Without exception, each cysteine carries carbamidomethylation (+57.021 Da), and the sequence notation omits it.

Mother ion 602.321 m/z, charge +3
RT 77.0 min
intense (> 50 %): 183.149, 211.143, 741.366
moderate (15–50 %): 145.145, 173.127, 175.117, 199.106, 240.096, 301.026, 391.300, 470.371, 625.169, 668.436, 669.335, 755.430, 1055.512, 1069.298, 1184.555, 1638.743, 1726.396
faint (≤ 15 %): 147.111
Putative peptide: LPLPTVEEEKEAFFR [90%]
Modifications: none
Elemental formula: C84H129N19O25
Explained intensity: 59%
Cleavages seen: 6 of 14
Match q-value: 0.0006
From protein: Photosynthesis system II assembly factor Ycf48/Hcf136-like domain-containing protein (NITMOv2_1373, A0A0K2GA26)
Residues: 466-480
Species: Nitrospira moscoviensis
Residues whose order the peaks leave open: L1-P2, P4-V6, E8-K10, E11-F14
Fragment matches: 175.117 is y1, 183.149 is a2, 199.106 is int. PT, 211.143 is b2, 669.335 is y5, 741.366 is y12^2+, 1055.512 is y8, 1184.555 is y9

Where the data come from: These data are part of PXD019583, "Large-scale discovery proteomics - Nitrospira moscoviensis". The material is from Nitrospira moscoviensis. Sample details: run type: fraction series; strain: M-1; genome: NZ_CP011801.1; material: cells; medium: NOB mineral salts medium with nitrite; setting: membrane bioreactor, steady state; extract: soluble protein fraction, high pH reversed-phase fractionated; fraction: high pH fraction 5. Proteolysis: trypsin. Instrument | Q Exactive.